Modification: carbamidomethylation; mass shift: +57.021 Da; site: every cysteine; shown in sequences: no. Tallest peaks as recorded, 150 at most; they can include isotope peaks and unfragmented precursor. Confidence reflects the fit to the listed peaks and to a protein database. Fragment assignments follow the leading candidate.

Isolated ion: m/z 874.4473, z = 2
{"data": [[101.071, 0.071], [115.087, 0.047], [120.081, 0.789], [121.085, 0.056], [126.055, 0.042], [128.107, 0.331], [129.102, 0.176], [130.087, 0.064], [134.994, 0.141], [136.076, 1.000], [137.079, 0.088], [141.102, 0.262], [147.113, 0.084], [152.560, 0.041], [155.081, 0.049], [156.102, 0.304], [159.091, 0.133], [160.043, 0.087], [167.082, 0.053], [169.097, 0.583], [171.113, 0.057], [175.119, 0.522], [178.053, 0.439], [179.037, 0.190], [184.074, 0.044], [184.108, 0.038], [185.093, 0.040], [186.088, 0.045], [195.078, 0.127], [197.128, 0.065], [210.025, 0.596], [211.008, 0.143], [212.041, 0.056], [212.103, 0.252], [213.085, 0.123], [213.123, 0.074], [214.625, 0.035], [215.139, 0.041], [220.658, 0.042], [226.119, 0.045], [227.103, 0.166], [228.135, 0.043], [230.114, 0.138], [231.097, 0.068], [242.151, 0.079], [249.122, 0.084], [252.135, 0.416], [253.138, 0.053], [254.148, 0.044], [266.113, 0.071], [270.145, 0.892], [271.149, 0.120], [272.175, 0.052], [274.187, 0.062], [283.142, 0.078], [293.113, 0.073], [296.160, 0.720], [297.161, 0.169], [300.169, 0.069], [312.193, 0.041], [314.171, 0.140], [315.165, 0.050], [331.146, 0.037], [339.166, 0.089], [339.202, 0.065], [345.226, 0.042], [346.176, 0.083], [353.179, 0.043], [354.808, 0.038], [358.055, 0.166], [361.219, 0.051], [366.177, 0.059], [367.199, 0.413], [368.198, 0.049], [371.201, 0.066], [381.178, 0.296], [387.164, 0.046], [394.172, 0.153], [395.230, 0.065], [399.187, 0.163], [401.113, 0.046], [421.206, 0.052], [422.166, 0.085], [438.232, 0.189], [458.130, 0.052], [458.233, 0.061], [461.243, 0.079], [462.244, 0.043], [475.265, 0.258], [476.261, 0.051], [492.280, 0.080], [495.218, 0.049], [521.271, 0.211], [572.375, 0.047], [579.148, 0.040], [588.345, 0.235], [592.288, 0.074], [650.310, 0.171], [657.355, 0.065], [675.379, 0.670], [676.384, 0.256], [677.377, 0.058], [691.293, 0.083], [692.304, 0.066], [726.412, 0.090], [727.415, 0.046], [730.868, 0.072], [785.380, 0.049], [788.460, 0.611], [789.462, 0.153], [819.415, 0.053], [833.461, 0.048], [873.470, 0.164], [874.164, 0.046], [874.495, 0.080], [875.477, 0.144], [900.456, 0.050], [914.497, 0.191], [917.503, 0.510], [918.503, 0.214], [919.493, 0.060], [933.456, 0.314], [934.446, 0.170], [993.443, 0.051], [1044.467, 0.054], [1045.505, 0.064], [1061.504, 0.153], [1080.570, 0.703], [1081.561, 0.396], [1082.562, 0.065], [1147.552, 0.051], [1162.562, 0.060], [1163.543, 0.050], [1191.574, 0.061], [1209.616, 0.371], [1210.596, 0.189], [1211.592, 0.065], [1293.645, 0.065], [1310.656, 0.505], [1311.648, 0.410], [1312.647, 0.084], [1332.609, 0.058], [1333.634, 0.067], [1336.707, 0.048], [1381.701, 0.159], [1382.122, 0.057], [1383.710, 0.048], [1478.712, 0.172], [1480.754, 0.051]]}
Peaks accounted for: 128.107 = a1; 136.076 = Imm-Y; 137.079 = Imm-Y M+1; 141.102 = PA-CO internal; 156.102 = b1; 169.097 = PA internal; 175.119 = y1; 184.108 = NP-CO internal; 212.103 = NP internal; 213.085 = TE-H2O internal; 228.135 = LN internal; 231.097 = TE internal; 242.151 = a2; 252.135 = b2-H2O; 253.138 = b2-H2O M+1; 270.145 = b2; 271.149 = b2 M+1; 274.187 = y2; 283.142 = NPA internal; 293.113 = EY internal; 315.165 = SLN internal; 339.202 = a3; 361.219 = y3; 367.199 = b3; 399.187 = PATE internal; 421.206 = b4-NH3; 438.232 = b4; 458.233 = y4-NH3; 475.265 = y4; 521.271 = b5-H2O; 588.345 = y5; 650.310 = b6-H2O; 675.379 = y6; 676.384 = y6 M+1; 691.293 = PATEYE internal; 730.868 = y13-H2O^2; 788.460 = y7; 789.462 = y7 M+1; 917.503 = y8; 918.503 = y8 M+1; 1080.570 = y9; 1209.616 = y10; 1293.645 = y11-NH3; 1310.656 = y11; 1311.648 = y11 M+1; 1312.647 = y11 M+2; 1381.701 = y12
Peptide candidates:
* (ac)-LNPATEYEISLNSVR, probability 99%
Molecular formula: C76H122N20O27 | Intensity explained: 53% | Protein match: Tenascin-R (TNR, Q92752) | Measured neutral mass: 1746.880 Da

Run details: The biological material was derived from Homo sapiens. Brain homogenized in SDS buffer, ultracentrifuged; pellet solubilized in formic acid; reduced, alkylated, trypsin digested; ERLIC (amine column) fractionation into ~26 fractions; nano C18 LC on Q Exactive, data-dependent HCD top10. The sample: run type: fraction series; material: post-mortem brain tissue; clinical group: dementia; fraction: ERLIC fraction 05. Cleaved with trypsin. Fragmented by HCD.